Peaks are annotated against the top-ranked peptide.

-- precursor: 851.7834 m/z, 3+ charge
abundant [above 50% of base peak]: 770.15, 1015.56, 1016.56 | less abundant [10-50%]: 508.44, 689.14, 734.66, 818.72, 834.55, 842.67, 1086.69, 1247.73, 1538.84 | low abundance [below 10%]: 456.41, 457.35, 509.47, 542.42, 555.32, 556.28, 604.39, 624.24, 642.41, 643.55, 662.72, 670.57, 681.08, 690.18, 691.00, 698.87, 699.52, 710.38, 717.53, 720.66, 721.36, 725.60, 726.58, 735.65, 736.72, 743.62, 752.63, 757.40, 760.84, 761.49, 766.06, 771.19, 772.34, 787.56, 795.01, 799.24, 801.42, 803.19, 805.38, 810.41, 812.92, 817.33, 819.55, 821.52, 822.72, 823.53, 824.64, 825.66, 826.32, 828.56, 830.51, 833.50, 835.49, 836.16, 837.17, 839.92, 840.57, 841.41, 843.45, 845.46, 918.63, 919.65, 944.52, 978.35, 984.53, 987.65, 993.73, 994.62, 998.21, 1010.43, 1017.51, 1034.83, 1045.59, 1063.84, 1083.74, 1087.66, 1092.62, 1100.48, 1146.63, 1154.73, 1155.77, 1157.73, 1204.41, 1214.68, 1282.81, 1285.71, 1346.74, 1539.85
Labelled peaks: y9²⁺ = 508.44, b16-H2O²⁺ = 725.60, b16²⁺ = 734.66, b8 = 757.40, b17²⁺ = 770.15, b18²⁺ = 818.72, y7 = 821.52, y8 = 918.63, y8 iso1 = 919.65, y9 = 1015.56, y9 iso1 = 1016.56, b11 = 1083.74, y10 = 1086.69, y10 iso1 = 1087.66, b12 = 1154.73, y11 = 1157.73, y12 = 1214.68, b13 = 1282.81, b17 = 1538.84, b17 iso1 = 1539.85
Top candidate: VSQLTGGNVQVAQGGAAPPLTMDTIK
Certainty: high, 99%
Mods: none; Elemental formula: C109H185N31O37S; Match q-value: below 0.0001; Order taken from the database: V1-N8, V9-V11, L20-K26

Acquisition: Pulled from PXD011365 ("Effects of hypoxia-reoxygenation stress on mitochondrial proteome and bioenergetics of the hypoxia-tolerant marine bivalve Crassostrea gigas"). Derived from Magallana gigas. The proteins were cleaved with trypsin. The fragment scans are low resolution (about ±0.5 m/z).